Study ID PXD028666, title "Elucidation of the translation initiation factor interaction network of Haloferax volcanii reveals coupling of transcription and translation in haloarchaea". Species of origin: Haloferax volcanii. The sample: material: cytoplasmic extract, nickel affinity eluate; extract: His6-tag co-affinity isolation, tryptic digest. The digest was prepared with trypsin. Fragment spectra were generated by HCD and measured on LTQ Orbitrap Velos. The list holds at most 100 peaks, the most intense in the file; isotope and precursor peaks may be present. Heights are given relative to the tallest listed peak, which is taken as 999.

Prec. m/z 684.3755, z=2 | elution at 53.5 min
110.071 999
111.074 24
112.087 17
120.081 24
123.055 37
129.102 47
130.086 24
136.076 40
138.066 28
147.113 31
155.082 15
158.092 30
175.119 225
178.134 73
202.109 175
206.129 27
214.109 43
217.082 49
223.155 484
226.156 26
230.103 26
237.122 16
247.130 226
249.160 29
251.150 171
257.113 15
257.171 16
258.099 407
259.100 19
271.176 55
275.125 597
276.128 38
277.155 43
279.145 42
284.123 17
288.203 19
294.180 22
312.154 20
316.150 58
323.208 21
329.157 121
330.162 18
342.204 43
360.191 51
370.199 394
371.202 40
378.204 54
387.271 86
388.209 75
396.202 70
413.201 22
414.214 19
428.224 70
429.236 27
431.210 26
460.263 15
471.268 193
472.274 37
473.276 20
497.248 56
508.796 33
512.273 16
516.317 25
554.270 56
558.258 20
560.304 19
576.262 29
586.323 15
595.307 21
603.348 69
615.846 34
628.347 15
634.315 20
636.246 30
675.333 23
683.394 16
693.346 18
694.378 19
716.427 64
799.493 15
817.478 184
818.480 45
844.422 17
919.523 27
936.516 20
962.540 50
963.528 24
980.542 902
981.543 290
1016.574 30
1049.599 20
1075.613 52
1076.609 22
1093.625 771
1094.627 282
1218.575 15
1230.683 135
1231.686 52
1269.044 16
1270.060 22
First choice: HHIYTISEVIR [99%]
Chemical formula: C62H98N18O17
Monoisotopic mass: 1366.7357 Da
Error: +0.5 ppm
Matched intensity: 75%
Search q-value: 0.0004
Order not fixed by the main ion series: none
Identified fragments:
H immonium 110.071
H immonium iso1 111.074
R-17 immonium 112.087
Y immonium 136.076
y1-17 158.092
y1 175.119
SE internal 217.082
HI-28 internal 223.155
a2 247.130
IY-28 internal 249.160
HI internal 251.150
b2-18 257.113
y2-17 271.176
b2 275.125
b2 iso1 276.128
IY internal 277.155
y2 288.203
SEV internal 316.150
EVI internal 342.204
IYT-18 internal 360.191
b3-18 370.199
b3-18 iso1 371.202
IYT internal 378.204
y3 387.271
b3 388.209
HIY internal 414.214
ISEV internal 429.236
TISE internal 431.210
y4 516.317
y5-17 586.323
y5 603.348
y10(2+) 615.846
b5-18 634.315
y6 716.427
y7 817.478
y7 iso1 818.480
y8 980.542
y8 iso1 981.543
y9-18 1075.613
y9-18 iso1 1076.609
y9 1093.625
y9 iso1 1094.627
y10 1230.683
y10 iso1 1231.686